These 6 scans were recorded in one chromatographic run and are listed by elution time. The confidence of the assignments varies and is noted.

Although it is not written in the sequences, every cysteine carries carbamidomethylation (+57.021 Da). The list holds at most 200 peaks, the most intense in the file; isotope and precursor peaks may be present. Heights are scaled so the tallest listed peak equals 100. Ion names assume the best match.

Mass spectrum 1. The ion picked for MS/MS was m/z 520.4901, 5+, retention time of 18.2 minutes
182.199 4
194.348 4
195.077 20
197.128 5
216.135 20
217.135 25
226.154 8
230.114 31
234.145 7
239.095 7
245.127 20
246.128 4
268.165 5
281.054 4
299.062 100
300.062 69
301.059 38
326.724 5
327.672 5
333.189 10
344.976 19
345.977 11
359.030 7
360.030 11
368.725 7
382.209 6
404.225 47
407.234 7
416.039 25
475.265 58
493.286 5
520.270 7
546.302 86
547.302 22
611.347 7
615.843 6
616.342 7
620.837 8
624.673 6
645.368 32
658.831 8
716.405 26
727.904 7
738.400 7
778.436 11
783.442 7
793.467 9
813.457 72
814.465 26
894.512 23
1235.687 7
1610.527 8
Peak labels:
y3	333.19
y4	404.23
y5	475.27
y6	546.30
y7	645.37
y8	716.41
y9	813.46
y9++	407.23
y13++	615.84
b2	230.11
y2-NH3	245.13
PV internal	197.13
SK internal	216.14
PK internal	226.15
PAV internal	268.17
y2-NH3 isotope	246.13
y6 isotope	547.30
y13++ isotope	616.34
y9 isotope	814.47
Sequence: TQTGPVRTGPKPFTTSKPAVAAAASR as its M+1 isotope
Confidence in the match: 90%
Formula: C113H189N35O35
Theoretical neutral mass: 2596.4085 Da
Bond coverage: 9 of 25

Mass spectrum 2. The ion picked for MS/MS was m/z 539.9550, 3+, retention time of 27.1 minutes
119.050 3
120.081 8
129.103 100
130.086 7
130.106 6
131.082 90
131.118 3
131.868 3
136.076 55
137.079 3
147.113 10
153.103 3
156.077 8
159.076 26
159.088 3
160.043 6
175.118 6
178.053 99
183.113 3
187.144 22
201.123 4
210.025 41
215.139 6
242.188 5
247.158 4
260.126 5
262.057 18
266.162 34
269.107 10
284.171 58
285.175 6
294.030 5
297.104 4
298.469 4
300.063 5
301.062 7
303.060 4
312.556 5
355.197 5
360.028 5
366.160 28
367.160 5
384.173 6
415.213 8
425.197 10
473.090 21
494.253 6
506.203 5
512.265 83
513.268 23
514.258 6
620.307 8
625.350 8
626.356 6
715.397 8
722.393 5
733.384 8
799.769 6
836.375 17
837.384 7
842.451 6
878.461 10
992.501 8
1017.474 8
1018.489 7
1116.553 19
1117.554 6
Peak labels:
y1	147.11
y2	284.17
y3	415.21
y4	512.27
y5	625.35
y8	1017.47
y9	1116.55
b2	159.08
b3	260.13
b7	715.40
b8	878.46
b9	992.50
y1-H2O	129.10
y1-NH3	130.09
y2-H2O	266.16
y4-H2O	494.25
b4-H2O	355.20
a2	131.08
TL-CO internal	187.14
TL internal	215.14
LK internal	242.19
MH internal	269.11
PMH internal	366.16
Imm-Y	136.08
y1-H2O isotope	130.11
Imm-Y isotope	137.08
y2 isotope	285.18
PMH internal isotope	367.16
y4 isotope	513.27
y5 isotope	626.36
y9 isotope	1117.55
Sequence: SATLKVDYNLPMHK as its M+1 isotope
Confidence in the match: 99%
Formula: C72H117N19O21S
Theoretical neutral mass: 1615.8392 Da
Bond coverage: 11 of 13

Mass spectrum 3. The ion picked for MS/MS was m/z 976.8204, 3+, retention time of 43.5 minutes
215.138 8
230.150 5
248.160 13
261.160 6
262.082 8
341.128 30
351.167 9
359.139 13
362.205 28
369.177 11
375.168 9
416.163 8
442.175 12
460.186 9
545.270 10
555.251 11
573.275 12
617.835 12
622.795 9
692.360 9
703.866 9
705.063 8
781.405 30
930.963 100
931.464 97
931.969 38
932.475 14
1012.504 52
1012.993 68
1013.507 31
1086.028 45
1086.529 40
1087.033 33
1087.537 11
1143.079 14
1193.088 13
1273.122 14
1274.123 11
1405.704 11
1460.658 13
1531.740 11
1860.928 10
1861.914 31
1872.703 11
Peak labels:
y2	248.16
y3	362.21
y13	1405.70
y15++	781.41
y18	1860.93
y18++	930.96
y19++	1012.50
y20++	1086.03
y22++	1193.09
y23++	1273.12
y2-H2O	230.15
TL internal	215.14
LF internal	261.16
PTC-H2O internal	341.13
PTC internal	359.14
CTL internal	375.17
PTCT internal	460.19
y18++ isotope	931.46
y18++ 2nd isotope	931.97
y18++ 3rd isotope	932.48
y20++ isotope	1086.53
y20++ 2nd isotope	1087.03
y20++ 3rd isotope	1087.54
Sequence: AIPTCTLFYPSDGVSTERSVELAANTK as its M+1 isotope
Confidence in the match: 90%
Formula: C127H203N33O44S
Theoretical neutral mass: 2926.4382 Da
Bond coverage: 9 of 26

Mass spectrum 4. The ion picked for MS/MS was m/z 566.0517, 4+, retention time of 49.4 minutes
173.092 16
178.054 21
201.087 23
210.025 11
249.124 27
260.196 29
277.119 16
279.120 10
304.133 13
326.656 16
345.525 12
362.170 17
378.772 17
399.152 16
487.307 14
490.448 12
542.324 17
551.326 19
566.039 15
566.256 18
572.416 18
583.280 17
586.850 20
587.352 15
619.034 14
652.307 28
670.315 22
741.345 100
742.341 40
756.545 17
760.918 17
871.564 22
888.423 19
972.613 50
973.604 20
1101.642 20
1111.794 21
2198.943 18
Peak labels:
y2	260.20
y5	572.42
y7	756.55
y7++	378.77
y8	871.56
y9	972.61
y10	1101.64
y10++	551.33
y11++	586.85
b6	583.28
b7	670.32
b8	741.35
b9	888.42
y10-H2O++	542.32
b7-H2O	652.31
b7-H2O++	326.66
b8-H2O++	362.17
EA-CO internal	173.09
EA internal	201.09
FE-CO internal	249.12
FE internal	277.12
y11++ isotope	587.35
Sequence: KGPDGQSAFEAAETDAIKALLK as its M+1 isotope
Confidence in the match: 99%
Formula: C99H162N26O34
Theoretical neutral mass: 2259.1747 Da
Bond coverage: 11 of 21

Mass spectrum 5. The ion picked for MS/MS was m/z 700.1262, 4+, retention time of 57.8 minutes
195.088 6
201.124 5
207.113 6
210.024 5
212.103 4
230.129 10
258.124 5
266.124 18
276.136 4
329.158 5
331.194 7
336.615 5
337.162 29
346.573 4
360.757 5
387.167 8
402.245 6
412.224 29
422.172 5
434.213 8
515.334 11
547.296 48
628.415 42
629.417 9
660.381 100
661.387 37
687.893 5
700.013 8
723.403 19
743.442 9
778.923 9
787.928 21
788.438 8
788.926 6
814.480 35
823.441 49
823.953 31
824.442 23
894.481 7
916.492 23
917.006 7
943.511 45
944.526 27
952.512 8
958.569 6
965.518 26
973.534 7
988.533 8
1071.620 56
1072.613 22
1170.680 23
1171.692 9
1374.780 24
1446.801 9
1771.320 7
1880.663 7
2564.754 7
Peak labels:
y3	402.25
y4	515.33
y5	628.42
y6	743.44
y7	814.48
y8	943.51
y9	1071.62
y10	1170.68
y12	1374.78
y12++	687.89
y13++	723.40
y14++	787.93
y16++	916.49
b2	195.09
b3	266.12
b4	337.16
b5	434.21
b6	547.30
b7	660.38
b8	823.44
b8++	412.22
b9	894.48
b10	965.52
y14-H2O++	778.92
AW-CO internal	230.13
AW internal	258.12
AAW internal	329.16
WAE internal	387.17
y5 isotope	629.42
b7 isotope	661.39
b8 isotope	824.44
y10 isotope	1171.69
Sequence: GHAAPILYAAWAEAGFVKEADLINLR as its M+1 isotope
Confidence in the match: 99%
Formula: C130H198N34O35
Theoretical neutral mass: 2795.4759 Da
Bond coverage: 20 of 25

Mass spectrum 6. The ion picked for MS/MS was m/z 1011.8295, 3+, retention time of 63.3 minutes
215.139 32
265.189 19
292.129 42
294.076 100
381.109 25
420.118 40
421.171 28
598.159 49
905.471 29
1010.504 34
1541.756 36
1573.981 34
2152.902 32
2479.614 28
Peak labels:
y2	294.08
y3	381.11
y5	598.16
b2	215.14
y4-H2O	420.12
YQ internal	292.13
YQE internal	421.17
Sequence: TLYQEILNKTNGDYEKILLALCGSDC as its M+2 isotope
Confidence in the match: 45%
Alternatives: TLYQEILNKTN(deam)GDYEKILLALCGSDC as its M+1 isotope [10%]; other [45%]

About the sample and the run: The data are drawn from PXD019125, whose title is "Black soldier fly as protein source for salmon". The biological material was derived from Salmo salar. Recorded for this sample: material: skin mucus; time: 7 weeks of feeding. Proteolysis: trypsin. MS/MS on Q Exactive, fragmentation by HCD.